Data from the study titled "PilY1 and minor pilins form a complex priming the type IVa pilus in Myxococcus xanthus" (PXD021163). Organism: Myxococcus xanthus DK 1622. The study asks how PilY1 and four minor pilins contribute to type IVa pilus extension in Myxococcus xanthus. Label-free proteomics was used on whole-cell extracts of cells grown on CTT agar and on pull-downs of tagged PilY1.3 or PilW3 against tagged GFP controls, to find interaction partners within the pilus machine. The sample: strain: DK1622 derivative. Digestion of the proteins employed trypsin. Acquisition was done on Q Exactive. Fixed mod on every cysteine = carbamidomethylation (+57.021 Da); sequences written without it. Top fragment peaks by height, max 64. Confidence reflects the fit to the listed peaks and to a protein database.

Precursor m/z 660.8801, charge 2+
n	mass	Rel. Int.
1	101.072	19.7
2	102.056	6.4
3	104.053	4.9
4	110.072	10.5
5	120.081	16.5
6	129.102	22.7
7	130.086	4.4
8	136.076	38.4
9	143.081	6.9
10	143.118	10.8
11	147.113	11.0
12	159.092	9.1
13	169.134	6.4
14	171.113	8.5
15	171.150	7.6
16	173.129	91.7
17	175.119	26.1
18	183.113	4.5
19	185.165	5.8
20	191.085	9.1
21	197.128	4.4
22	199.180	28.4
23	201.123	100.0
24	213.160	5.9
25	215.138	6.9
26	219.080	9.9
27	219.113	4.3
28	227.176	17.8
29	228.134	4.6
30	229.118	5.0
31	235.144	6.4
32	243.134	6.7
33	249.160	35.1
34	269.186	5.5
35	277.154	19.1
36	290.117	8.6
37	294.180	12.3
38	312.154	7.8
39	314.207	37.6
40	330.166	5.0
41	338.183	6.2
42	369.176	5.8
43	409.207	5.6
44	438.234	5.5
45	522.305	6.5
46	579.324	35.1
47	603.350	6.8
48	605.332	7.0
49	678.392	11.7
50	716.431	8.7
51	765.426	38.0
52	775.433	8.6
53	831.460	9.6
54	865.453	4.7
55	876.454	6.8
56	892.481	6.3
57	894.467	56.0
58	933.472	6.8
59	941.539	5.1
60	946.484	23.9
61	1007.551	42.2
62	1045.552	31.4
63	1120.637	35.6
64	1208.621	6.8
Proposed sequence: TVLLESVGALYR - 99%
Error: +0.6 ppm
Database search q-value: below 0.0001
Protein: Polyketide synthase type I (MXAN_4529, Q1D3S6)
Precursor neutral mass: 1319.746 Da
Order not shown by the fragments: T1-V2, A9-L10
Ion assignments: 102.056 E immonium, 136.076 Y immonium, 173.129 a2, 175.119 y1, 183.113 b2-18, 185.165 int. VL-28, 199.180 int. LL-28, 201.123 b2, 213.160 int. VL, 215.138 int. LE-28, 227.176 int. LL, 228.134 int. VGA, 243.134 int. LE, 312.154 int. LES-18, 314.207 b3, 330.166 int. LES, 338.183 y2, 522.305 y4, 579.324 y5, 678.392 y6, 765.426 y7, 876.454 y8-18, 894.467 y8, 1007.551 y9, 1120.637 y10
Probably mixed in: IYVDDLVESIR (2+, m/z 661.35): 277.154 b2, 603.350 y5, 716.431 y6, 831.460 y7, 946.484 y8, 1045.552 y9, 1208.621 y10